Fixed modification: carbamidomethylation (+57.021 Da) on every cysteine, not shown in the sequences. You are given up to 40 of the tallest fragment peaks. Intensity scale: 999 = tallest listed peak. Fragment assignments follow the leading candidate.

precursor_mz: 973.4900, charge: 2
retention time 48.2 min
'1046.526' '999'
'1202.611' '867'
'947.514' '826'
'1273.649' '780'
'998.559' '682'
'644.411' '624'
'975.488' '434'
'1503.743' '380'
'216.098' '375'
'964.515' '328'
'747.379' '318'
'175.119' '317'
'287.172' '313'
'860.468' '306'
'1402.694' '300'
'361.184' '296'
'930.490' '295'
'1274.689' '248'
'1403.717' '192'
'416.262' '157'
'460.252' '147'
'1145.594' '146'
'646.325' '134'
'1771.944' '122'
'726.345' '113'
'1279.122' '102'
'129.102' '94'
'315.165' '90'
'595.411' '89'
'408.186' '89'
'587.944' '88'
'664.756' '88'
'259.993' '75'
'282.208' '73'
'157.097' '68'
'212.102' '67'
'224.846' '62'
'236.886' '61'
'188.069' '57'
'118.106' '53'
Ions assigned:
mz,ion
175.12,y1 +R
361.18,y3 +GE
460.25,y4 +V
646.33,y5 +W
747.38,y6 +T
860.47,y7 +L
975.49,y8 +D
1046.53,y9 +A
1145.59,y10 +V
1202.61,y11 +G
1273.65,y12 +A
1402.69,y13 +E
1503.74,y14 +T
216.10,b3 +SAG
315.17,b4 +V
726.35,b8-18
287.17,a4
129.10,internal-GV-28
157.10,internal-GV
Candidate sequences: {"SAGVQTEAGVADLTWVGER": "90%"}
Mods: none
Molecular formula: C83H132N24O30
Calculated mass: 1944.9541 Da
Precursor error: +5.8 ppm
Cleavages seen: 15 of 18
Protein: Methylosome protein WDR77 (WDR77, Q9BQA1)
Species: Homo sapiens
Observed mass: 1944.965 Da
Residues the ladder does not order: S1-G3, G17-E18

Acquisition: The material is from Homo sapiens. Fragmentation method: HCD.